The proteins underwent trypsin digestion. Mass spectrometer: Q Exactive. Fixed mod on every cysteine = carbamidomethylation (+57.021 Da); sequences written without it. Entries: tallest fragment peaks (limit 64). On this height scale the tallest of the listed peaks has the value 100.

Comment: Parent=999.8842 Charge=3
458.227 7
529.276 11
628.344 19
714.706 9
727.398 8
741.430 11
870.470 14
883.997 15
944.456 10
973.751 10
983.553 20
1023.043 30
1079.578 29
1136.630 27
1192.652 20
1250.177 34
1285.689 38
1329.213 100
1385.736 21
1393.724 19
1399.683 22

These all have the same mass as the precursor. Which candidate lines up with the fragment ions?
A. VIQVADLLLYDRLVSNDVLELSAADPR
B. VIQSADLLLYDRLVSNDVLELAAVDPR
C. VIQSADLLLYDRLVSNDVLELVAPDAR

C = VIQSADLLLYDRLVSNDVLELVAPDAR. Matches (b and y ions) = 3 for A, 12 for B and 14 for C.

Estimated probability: 99%
Fragment matches: y4 (458.227) | y5 (529.276) | y6 (628.344) | y7 (741.430) | y8 (870.470) | y9 (983.553) | y16 2+ (883.997) | y18 2+ (1023.043) | y19 2+ (1079.578) | y21 2+ (1192.652) | y22 2+ (1250.177) | y23 2+ (1285.689) | y24 2+ (1329.213) | b7 (727.398)